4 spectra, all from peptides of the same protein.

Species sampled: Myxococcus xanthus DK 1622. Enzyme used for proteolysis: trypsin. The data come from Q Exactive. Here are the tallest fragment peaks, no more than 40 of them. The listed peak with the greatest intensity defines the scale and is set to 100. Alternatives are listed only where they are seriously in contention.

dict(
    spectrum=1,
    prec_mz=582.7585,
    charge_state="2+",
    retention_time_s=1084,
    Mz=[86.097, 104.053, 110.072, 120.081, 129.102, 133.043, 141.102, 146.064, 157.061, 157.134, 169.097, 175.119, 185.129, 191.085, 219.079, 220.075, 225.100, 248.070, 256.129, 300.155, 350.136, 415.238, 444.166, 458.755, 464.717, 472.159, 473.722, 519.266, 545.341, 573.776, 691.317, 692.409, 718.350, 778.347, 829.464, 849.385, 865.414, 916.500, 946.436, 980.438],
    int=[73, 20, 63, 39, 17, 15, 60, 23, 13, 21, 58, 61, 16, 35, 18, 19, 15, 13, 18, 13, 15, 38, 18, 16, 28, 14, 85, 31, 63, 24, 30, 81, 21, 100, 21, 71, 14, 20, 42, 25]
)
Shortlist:
- MSPASGDSAWR, 0.99
Assigned peaks: 778.347 y7, 473.722 y9(2+), 849.385 y8, 175.119 y1, 946.436 y9, 191.085 a2, 519.266 y4, 691.317 y6, 464.717 y9-H2O(2+), 104.053 immonium M, 219.079 b2, 256.129 int. SPA
Likely also present: C[+57.0215]SSHFGTVLR, 2+, precursor 582.28. Ions: 248.070 b2, 472.159 b4, 545.341 y5, 692.409 y6, 829.464 y7, 916.500 y8

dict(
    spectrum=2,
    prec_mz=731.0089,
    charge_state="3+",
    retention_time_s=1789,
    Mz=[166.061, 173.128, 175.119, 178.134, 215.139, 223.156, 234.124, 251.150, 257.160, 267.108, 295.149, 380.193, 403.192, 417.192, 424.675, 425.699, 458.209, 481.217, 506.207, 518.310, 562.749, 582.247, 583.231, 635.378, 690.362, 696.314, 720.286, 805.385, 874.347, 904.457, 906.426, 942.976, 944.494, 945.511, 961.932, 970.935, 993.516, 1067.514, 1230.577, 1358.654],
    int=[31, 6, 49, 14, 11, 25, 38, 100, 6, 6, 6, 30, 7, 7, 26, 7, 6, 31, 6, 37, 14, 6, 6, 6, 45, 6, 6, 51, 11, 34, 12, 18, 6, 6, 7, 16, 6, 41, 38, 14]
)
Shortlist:
- LHEMAGGHQYYVDGDIMVR, 0.99
Assigned peaks: 251.150 b2, 805.385 y7, 175.119 y1, 690.362 y6, 1067.514 y9, 1230.577 y10, 518.310 y4, 904.457 y8, 481.217 b9(2+), 380.193 b3, 223.156 a2, 970.935 y17(2+), 562.749 b10(2+), 1358.654 y11, 906.426 y16(2+), 961.932 y17-H2O(2+), 417.192 b8(2+), 403.192 y7(2+), 257.160 y2-NH3, 267.108 int. HE, 696.314 b7

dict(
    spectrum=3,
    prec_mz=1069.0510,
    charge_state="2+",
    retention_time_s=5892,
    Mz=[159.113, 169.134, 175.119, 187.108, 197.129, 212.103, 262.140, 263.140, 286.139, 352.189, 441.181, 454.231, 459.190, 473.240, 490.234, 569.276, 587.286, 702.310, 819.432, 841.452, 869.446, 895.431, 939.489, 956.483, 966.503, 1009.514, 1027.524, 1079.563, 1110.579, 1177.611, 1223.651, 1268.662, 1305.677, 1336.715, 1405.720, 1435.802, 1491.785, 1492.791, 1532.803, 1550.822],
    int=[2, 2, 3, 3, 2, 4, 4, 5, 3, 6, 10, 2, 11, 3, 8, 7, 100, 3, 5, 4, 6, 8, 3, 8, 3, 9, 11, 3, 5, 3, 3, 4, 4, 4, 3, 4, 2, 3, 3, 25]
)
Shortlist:
- SVLGDIFHSAPVLVDPPMDK, 0.99
Assigned peaks: 587.286 y5, 1550.822 b15, 1027.524 b10, 441.181 int. DPPM, 1009.514 b10-H2O, 490.234 y4, 956.483 b9, 569.276 y5-H2O, 869.446 b8, 1110.579 y10, 1435.802 b14, 1336.715 b13, 1268.662 y12, 262.140 y2, 1405.720 y13, 187.108 b2, 1223.651 b12, 702.310 y6, 286.139 int. LGD, 1532.803 b15-H2O, 159.113 a2, 169.134 int. PV-CO, 454.231 b5-H2O, 197.129 int. PV

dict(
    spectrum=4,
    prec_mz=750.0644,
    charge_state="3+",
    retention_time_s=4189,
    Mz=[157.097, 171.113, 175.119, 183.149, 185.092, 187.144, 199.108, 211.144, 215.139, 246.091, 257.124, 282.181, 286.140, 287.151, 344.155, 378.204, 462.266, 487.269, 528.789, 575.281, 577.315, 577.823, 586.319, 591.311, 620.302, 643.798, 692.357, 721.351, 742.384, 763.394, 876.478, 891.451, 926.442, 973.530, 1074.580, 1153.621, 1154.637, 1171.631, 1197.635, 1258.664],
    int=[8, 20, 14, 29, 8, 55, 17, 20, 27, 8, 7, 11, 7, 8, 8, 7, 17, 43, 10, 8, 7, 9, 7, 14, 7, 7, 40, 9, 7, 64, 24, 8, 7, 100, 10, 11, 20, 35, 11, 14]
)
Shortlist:
- TLYSQQLGVSPTPLATESISR, 0.99
Assigned peaks: 973.530 y9, 763.394 y7, 187.144 a2, 487.269 y9(2+), 692.357 y6, 1171.631 y11, 183.149 int. PL-CO, 215.139 b2, 876.478 y8, 171.113 int. LG, 211.144 int. PL, 462.266 y4, 199.108 int. PT, 175.119 y1, 1258.664 y12, 591.311 y5, 1153.621 y11-H2O, 282.181 int. PLA, 1074.580 y10, 528.789 y10-H2O(2+), 721.351 b6, 575.281 b5-H2O, 185.092 int. SP, 344.155 int. SQQ, 891.451 b8, 287.151 y5-H2O(2+), 157.097 int. GV, 286.140 int. SPT, 378.204 b3, 586.319 y11(2+), 577.315 y11-H2O(2+), 257.124 int. QQ

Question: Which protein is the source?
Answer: Uncharacterized protein (MXAN_1365, Q1DCK1).

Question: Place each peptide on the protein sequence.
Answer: MSPASGDSAWR (506-516), SVLGDIFHSAPVLVDPPMDK (714-733), TLYSQQLGVSPTPLATESISR (747-767), LHEMAGGHQYYVDGDIMVR (842-860).

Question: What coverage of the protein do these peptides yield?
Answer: 71 out of 1494 residues (5%).